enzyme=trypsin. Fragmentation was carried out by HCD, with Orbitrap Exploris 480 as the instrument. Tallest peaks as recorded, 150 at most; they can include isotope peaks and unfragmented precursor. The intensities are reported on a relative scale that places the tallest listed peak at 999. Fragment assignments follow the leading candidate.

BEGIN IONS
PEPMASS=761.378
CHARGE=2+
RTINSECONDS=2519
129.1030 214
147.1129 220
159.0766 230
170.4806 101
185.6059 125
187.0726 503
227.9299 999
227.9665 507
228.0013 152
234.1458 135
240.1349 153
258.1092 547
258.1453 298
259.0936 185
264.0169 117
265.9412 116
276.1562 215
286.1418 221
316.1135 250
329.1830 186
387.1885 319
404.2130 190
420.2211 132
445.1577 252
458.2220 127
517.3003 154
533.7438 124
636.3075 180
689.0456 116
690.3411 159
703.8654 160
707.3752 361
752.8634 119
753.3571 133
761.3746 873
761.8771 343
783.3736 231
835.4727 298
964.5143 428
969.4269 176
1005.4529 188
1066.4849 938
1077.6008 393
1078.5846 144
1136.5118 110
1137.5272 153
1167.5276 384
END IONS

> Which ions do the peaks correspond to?
129.1030 = y1-H2O; 147.1129 = y1; 159.0766 = a2; 187.0726 = b2; 258.1092 = int. QE; 258.1453 = y2-H2O; 259.0936 = int. EE; 276.1562 = y2; 316.1135 = b3; 387.1885 = y3-NH3; 404.2130 = y3; 445.1577 = b4; 517.3003 = y4; 690.3411 = y5-NH3; 703.8654 = y11++; 707.3752 = y5; 752.8634 = precursor-NH3++; 761.3746 = precursor++; 761.8771 = precursor++ M+1; 835.4727 = y6; 964.5143 = y7; 1005.4529 = b8; 1077.6008 = y8

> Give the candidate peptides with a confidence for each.
  DAEELEKW[+3.9949]IQEK [0.90]

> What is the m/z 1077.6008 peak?
Identity of m/z 1077.6008: y8 - the last 8 residues (LEKWIQEK), charge 1+.

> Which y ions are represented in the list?
y1, y2, y3, y4, y5, y6, y7, y8 and y11.

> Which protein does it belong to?
Spectrin alpha chain, non-erythrocytic 1 (Sptan1, P16546, Mus musculus), residues 52 to 63; it is shared, with other genes numbering 2.